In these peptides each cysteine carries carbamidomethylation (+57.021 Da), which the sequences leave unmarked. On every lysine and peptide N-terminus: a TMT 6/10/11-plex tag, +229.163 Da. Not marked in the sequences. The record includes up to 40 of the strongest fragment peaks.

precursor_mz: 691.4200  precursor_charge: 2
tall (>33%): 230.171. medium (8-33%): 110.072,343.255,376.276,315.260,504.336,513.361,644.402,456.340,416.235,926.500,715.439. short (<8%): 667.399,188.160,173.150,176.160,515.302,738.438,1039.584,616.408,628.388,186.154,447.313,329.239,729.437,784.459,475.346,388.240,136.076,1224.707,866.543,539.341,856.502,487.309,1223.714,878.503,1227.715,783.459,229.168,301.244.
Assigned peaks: y1+ 376.28; y2+ 447.31; y3+ 504.34; y4+ 667.40; y5+ 738.44; y7+ 926.50; y8+ 1039.58; b1+ 343.26; b2+ 456.34; b3+ 513.36; b4+ 644.40; b5+ 715.44; b6+ 878.50; y3-NH3+ 487.31; a1+ 315.26; a4+ 616.41; imm Y 136.08; whole tag 230.17
Shortlist:
1. IIGMAYGAK | very high, 99%
Modified residues: only the fixed ones; Elemental formula: C58[13C]8H110N12[15N]2O15S; Calculated mass: 1380.8205 Da; Error: +3.6 ppm; Matched intensity: 69%; Cleavages seen: 8 of 8; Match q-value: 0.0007; Protein: ATP synthase F(0) complex subunit e, mitochondrial (Atp5me, Q06185); Location: 20-28

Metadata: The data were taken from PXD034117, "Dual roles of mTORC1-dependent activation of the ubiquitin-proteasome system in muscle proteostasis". This sample is of Mus musculus origin. Sample conditions: material: skeletal muscle. Digestion of the proteins employed trypsin. The mass spectrometer was Q Exactive HF.